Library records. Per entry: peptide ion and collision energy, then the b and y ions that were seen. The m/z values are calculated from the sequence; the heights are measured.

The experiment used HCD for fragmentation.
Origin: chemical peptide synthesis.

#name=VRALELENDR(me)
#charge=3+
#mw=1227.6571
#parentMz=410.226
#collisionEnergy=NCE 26
m/z       intensità assegnazione
189.13    15.0      y1+
256.18    4.0       b2+
285.17    7.0       b5++
304.16    9.0       y2+
327.21    7.0       b3+
330.67    5.0       y5++
341.72    2.0       b6++
418.20    65.0      y3+
440.30    30.0      b4+
547.25    61.0      y4+
569.34    100.0     b5+
660.33    22.0      y5+
682.42    29.0      b6+
789.37    2.0       y6+
811.47    3.0       b7+

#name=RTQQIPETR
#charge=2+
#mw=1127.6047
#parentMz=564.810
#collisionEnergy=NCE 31
m/z       intensità assegnazione
175.12    63.6      y1+
276.17    100.0     y2+
502.26    9.1       y4+
514.27    9.1       b4+
627.36    27.3      b5+
853.45    72.7      b7+
954.50    18.2      b8+
972.51    27.3      y8+

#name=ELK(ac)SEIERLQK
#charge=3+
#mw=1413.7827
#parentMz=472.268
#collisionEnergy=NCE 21
m/z       intensità assegnazione
147.11    2.0       y1+
243.13    2.0       b2+
393.75    5.0       y6++
458.27    10.0      y7++
501.78    100.0     y8++
586.84    38.0      y9++
643.38    1.0       y10++

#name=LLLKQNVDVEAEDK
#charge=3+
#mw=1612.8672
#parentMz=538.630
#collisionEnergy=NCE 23
m/z       intensità assegnazione
147.11    4.0       y1+
227.18    29.0      b2+
262.14    4.0       y2+
340.26    3.0       b3+
345.67    4.0       y6++
355.73    4.0       b6++
391.18    2.0       y3+
405.27    2.0       b7++
452.72    3.0       y8++
462.22    11.0      y4+
462.78    7.0       b8++
512.31    2.0       b9++
576.83    2.0       b10++
591.26    23.0      y5+
637.81    20.0      y11++
690.33    17.0      y6+
694.36    100.0     y12++
710.46    9.0       b6+
750.90    18.0      y13++
805.36    32.0      y7+
809.52    2.0       b7+
904.43    10.0      y8+
924.55    6.0       b8+
1023.62   1.0       b9+

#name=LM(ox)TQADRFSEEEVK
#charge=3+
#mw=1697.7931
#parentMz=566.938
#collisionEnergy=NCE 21
m/z       intensità assegnazione
246.18    9.5       y2+
261.13    14.3      b2+
561.27    66.7      b5+
605.29    4.8       y10++
669.32    9.5       y11++
719.84    100.0     y12++
720.34    61.9      y6+
727.32    4.8       b12++
793.36    19.0      y13++

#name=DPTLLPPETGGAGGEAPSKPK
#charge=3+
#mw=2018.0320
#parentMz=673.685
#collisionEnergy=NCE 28
m/z       intensità assegnazione
147.11    3.0       y1+
213.09    2.0       b2+
244.17    5.0       y2+
314.13    7.0       b3+
427.22    10.0      b4+
540.30    16.0      b5+
556.35    5.0       y5+
578.80    1.0       y13++
627.38    2.0       y6+
691.85    5.0       y15++
740.38    100.0     y16++
796.92    19.0      y17++
853.46    2.0       y18++
870.47    3.0       y9+
903.98    3.0       y19++
1382.69   1.0       y15+